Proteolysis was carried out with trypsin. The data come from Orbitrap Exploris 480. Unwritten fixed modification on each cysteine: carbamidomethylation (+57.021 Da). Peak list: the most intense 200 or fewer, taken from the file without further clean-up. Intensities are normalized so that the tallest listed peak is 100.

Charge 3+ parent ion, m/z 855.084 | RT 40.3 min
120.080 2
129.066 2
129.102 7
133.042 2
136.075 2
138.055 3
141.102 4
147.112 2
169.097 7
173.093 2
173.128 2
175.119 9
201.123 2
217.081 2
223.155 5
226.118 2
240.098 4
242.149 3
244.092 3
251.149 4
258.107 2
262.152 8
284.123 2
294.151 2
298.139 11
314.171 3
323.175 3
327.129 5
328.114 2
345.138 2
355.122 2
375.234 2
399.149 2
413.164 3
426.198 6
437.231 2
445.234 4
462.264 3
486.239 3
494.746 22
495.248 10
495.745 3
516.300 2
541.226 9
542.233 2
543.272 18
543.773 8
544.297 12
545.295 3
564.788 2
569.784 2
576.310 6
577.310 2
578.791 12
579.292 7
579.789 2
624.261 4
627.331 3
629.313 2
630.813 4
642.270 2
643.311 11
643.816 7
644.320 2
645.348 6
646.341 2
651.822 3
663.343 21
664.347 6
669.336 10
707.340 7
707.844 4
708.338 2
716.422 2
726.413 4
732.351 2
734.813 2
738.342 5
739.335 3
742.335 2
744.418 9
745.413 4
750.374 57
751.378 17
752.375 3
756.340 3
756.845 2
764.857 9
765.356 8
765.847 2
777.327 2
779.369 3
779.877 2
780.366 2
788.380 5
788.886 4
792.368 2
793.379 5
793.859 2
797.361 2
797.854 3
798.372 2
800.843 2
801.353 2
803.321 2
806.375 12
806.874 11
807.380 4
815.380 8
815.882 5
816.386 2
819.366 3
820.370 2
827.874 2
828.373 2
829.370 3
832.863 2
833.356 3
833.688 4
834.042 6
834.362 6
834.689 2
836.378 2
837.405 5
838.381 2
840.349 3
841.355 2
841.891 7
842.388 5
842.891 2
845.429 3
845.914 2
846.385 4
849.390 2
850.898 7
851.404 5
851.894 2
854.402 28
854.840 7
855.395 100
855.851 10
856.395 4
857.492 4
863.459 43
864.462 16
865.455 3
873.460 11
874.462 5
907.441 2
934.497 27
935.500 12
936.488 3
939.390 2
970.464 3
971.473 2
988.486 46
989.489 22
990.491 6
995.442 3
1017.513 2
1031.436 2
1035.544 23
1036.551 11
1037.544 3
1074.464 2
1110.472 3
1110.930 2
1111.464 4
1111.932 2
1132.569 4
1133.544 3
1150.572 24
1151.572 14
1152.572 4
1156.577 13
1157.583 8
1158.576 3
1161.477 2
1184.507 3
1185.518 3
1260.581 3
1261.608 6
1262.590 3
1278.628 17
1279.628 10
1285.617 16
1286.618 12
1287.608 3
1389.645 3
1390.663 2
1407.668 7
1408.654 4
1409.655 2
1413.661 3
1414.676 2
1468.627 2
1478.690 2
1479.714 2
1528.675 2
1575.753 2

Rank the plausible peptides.
HIGHVTVEDPAEQDTALSSNSISR
Probability: 99%

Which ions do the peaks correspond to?
175.119	y1
262.152	y2
375.234	y3
462.264	y4
576.310	y5
663.343	y6
750.374	y7
863.459	y8
934.497	y9
1035.544	y10
1150.572	y11
1278.628	y12
1407.668	y13
1575.753	y15
788.380	y15^2
251.149	b2
445.234	b4
544.297	b5
645.348	b6
323.175	b6^2
744.418	b7
873.460	b8
437.231	b8^2
988.486	b9
494.746	b9^2
543.272	b10^2
1156.577	b11
578.791	b11^2
1285.617	b12
643.311	b12^2
707.340	b13^2
764.857	b14^2
815.380	b15^2
850.898	b16^2
907.441	b17^2
1132.569	y11-H2O
1133.544	y11-NH3
1261.608	y12-NH3
630.813	y12-H2O^2
627.331	b6-H2O
314.171	b6-H2O^2
569.784	b11-H2O^2
756.340	b14-NH3^2
806.375	b15-H2O^2
841.891	b16-H2O^2
223.155	a2
716.422	a7
141.102	internal-PA-CO
169.097	internal-PA
173.093	internal-TA
173.128	internal-VT-CO
201.123	internal-VT
217.081	internal-DT
240.098	internal-EQ-H2O
244.092	internal-QD
258.107	internal-EQ
284.123	internal-DPA
298.139	internal-PAE
327.129	internal-QDT-H2O
345.138	internal-QDT
413.164	internal-EDPA
426.198	internal-PAEQ
541.226	internal-PAEQD
642.270	internal-PAEQDT
495.248	b9^2 M+1
495.745	b9^2 M+2
542.233	internal-PAEQD M+1
543.773	b10^2 M+1
577.310	y5 M+1
579.292	b11^2 M+1
579.789	b11^2 M+2
643.816	b12^2 M+1
644.320	b12^2 M+2
664.347	y6 M+1
707.844	b13^2 M+1
751.378	y7 M+1
752.375	y7 M+2
756.845	b14-NH3^2 M+1
765.356	b14^2 M+1
788.886	y15^2 M+1
806.874	b15-H2O^2 M+1
807.380	b15-H2O^2 M+2
815.882	b15^2 M+1
816.386	b15^2 M+2
842.388	b16-H2O^2 M+1
842.891	b16-H2O^2 M+2
851.404	b16^2 M+1
864.462	y8 M+1
874.462	b8 M+1
935.500	y9 M+1
989.489	b9 M+1
990.491	b9 M+2
1036.551	y10 M+1
1151.572	y11 M+1
1152.572	y11 M+2
1157.583	b11 M+1
1279.628	y12 M+1
1286.618	b12 M+1